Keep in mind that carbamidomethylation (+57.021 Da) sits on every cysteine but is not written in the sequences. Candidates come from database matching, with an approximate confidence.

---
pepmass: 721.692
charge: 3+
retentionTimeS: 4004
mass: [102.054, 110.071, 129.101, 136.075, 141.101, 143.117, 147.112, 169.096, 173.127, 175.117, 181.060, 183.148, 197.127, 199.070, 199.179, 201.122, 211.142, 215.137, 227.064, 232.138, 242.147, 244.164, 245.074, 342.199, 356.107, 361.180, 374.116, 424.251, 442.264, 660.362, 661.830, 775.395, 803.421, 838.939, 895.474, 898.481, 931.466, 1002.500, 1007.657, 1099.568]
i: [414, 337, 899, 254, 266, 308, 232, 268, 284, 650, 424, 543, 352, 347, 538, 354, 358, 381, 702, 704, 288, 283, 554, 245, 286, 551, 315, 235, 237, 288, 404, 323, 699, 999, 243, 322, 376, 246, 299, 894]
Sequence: EDELAGLLQHTIPNRDGER, probable
Modified residues: none
Chemical formula: C90H147N29O33
Share of listed intensity explained: 39%
Bonds covered: 7 of 18
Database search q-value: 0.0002
Protein: DNA-directed RNA polymerase subunit beta (rpoB, Q9L0L0)
Taxon: Streptomyces coelicolor
Stretches of unproven order: E1-D2, G6-L8, Q9-D16, G17-E18
Interpreted peaks: 102.054 (a(1)), 110.071 (imm H), 175.117 (y(1)), 227.064 (b(2)-18), 242.147 (internal LAG), 245.074 (b(2)), 356.107 (b(3)-18), 361.180 (y(3)), 374.116 (b(3)), 661.830 (y(11)^2), 803.421 (y(14)^2), 838.939 (y(15)^2), 895.474 (y(16)^2)

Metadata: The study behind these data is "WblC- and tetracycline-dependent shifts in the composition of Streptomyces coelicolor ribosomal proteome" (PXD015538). The origin of the sample is Streptomyces coelicolor A3(2). The study tests whether the antibiotic-responsive transcription factor WblC (WhiB7) changes the protein composition of ribosomes during tetracycline stress in Streptomyces coelicolor. 70S ribosome fractions from untreated wild type, tetracycline-treated wild type and tetracycline-treated ΔwblC cells were compared by label-free quantitative proteomics. The peptides result from digestion with trypsin. Which instrument and fragmentation? Q Exactive and HCD.